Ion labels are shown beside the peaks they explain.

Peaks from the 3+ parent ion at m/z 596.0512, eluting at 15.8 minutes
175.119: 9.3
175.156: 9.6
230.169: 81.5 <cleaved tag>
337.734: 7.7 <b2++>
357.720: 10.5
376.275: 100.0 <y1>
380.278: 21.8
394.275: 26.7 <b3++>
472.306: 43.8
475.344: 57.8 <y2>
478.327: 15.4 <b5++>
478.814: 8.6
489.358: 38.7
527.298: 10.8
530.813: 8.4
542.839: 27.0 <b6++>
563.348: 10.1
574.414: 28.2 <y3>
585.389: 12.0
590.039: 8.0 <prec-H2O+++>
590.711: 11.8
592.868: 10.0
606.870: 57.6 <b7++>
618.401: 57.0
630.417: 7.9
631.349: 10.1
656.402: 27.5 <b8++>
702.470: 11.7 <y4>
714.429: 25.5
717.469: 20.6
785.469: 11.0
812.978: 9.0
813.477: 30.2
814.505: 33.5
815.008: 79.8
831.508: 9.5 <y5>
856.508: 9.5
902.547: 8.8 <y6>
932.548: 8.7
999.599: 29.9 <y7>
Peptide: (tmt)-SK(tmt)LPAEQVVK(tmt)
ID confidence: 99%
Theoretical neutral mass: 1785.1333 Da
Precursor mass error: -0.8 ppm
Explained intensity: 49%
Cleavages seen: 8 of 9
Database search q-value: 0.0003
Order taken from the database: S1-K2

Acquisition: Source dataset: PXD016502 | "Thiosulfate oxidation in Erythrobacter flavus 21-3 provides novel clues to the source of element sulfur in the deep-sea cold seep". Origin (species): Qipengyuania flava. The study asks how the cold-seep bacterium Erythrobacter flavus 21-3, which lacks the Sox complex, oxidises thiosulfate and makes zero-valent sulfur. TMT proteomics compared cells grown in 2216E medium with or without 40 mM thiosulfate, harvested at 18 h and 36 h, in three biological replicates. Candidate genes were then tested with knockout mutants. Recorded for this sample: strain: 21-3; genome: CP032228; material: cells; genotype: wild type; medium: 2216E marine broth in artificial seawater. Protease for the digest: trypsin. Acquisition: HCD on Q Exactive Plus.